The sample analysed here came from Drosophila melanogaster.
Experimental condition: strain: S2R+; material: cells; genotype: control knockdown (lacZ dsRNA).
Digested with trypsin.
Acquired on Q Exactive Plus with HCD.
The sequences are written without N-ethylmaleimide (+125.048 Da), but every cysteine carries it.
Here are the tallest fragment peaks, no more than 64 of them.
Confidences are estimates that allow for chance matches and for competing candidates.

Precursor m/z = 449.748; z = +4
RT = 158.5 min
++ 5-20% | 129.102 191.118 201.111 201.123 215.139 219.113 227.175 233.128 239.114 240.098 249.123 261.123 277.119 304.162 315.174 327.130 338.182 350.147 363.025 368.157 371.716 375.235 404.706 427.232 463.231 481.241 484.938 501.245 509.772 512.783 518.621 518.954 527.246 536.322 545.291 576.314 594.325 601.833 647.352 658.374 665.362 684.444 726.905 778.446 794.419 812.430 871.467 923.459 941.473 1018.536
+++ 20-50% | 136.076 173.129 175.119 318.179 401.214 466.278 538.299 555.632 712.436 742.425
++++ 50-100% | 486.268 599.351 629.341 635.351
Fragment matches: 129.102 y1-18, 136.076 Imm-Y, 215.139 a2, 315.174 y4^2+, 350.147 ETH-18 internal, 368.157 ETH internal, 371.716 y5^2+, 427.232 y6-18^2+, 463.231 b4-18, 466.278 y3, 481.241 b4, 484.938 y11^3+, 509.772 y7^2+, 518.621 y12^3+, 518.954 y12^3+ isotope, 545.291 y8^2+, 576.314 b5-18, 594.325 b5, 601.833 y9^2+, 629.341 y4, 658.374 y10^2+, 726.905 y11^2+, 742.425 y5, 778.446 b7, 871.467 y6, 1018.536 y7
Peptide matches:
#1 IETHLLAFELYYRK (firm)
Mods: none
Calculated mass: 1794.9669 Da
Share of listed intensity explained: 37%
Bonds covered: 10 of 13
Source protein: N(Alpha)-acetyltransferase 15/16, isoform A (Naa15-16, Q9VWI2)
Protein positions: 677-690
Residues whose order the peaks leave open: I1-E2, Y12-K14
Likely co-fragmented peptide: TRLDILPYLSR [z=3] - 175.119 y1, 375.235 y3, 486.268 b4, 538.299 y4, 599.351 b5, 635.351 y5, 712.436 b6